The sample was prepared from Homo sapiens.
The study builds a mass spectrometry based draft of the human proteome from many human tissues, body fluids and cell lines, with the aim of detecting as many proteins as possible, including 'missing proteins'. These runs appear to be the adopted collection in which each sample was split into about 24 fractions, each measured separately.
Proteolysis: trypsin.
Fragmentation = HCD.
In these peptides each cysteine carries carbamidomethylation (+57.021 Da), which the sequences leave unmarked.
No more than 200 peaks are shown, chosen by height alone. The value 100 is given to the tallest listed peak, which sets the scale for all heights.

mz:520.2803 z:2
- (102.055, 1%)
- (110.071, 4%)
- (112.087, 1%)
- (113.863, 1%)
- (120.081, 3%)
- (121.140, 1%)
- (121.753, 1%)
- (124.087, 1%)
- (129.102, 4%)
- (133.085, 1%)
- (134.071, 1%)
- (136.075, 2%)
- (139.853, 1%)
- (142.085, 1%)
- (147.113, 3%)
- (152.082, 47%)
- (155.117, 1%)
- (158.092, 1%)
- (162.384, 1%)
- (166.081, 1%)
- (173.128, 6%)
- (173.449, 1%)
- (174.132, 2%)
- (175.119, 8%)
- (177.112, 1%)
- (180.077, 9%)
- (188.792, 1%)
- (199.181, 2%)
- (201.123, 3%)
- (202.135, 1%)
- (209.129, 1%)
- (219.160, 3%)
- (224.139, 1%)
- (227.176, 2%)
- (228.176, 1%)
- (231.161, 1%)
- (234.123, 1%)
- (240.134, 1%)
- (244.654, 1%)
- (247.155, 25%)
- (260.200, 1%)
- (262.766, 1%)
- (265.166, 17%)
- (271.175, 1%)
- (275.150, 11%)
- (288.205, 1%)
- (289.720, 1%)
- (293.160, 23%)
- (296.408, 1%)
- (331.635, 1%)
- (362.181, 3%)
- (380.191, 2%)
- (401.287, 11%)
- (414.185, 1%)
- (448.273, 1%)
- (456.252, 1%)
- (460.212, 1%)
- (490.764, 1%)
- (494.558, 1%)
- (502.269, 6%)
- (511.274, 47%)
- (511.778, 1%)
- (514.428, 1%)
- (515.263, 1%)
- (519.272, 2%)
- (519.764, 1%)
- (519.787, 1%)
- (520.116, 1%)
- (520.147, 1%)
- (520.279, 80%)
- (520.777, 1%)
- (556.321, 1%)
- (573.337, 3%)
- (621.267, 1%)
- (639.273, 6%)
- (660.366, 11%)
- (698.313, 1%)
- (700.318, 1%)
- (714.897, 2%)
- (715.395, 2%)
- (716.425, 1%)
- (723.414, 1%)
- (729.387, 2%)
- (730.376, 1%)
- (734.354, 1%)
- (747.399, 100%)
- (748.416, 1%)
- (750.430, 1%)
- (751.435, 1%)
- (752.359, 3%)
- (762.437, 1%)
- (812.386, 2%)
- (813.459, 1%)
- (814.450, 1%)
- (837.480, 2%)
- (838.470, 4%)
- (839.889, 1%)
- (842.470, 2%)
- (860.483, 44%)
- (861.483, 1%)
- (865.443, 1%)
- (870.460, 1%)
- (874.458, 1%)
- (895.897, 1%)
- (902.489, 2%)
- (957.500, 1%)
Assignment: (ac)-HLSSGDLLR - 99%
Mods: acetylation on the N-terminus | Formula: C44H74N14O15 | Mass error: +0.2 ppm | Explained intensity: 82% | Bond coverage: 7 of 8 | From protein: GTP:AMP phosphotransferase AK3, mitochondrial (AK3, Q9UIJ7) | Protein's organism: Homo sapiens | Precursor neutral mass: 1038.546 Da | Order not shown by the fragments: G5-D6
Interpreted peaks:
* 175.119 = y1+
* 288.205 = y2+
* 401.287 = y3+
* 573.337 = y5+
* 660.366 = y6+
* 747.399 = y7+
* 860.483 = y8+
* 180.077 = b1+
* 293.160 = b2+
* 380.191 = b3+
* 639.273 = b6+
* 752.359 = b7+
* 865.443 = b8+
* 158.092 = y1-NH3+
* 271.175 = y2-NH3+
* 729.387 = y7-H2O+
* 730.376 = y7-NH3+
* 842.470 = y8-H2O+
* 275.150 = b2-H2O+
* 362.181 = b3-H2O+
* 621.267 = b6-H2O+
* 152.082 = a1+
* 265.166 = a2+
* 511.274 = prec-H2O++
* 520.279 = prec++
* 173.128 = int. LS-CO
* 199.181 = int. LL-CO
* 201.123 = int. LS
* 227.176 = int. LL
* 110.071 = Imm-H
* 112.087 = Imm-R-NH3
* 174.132 = int. LS-CO M+1
* 511.778 = prec-H2O++ M+1
* 520.777 = prec++ M+1
* 861.483 = y8+ M+1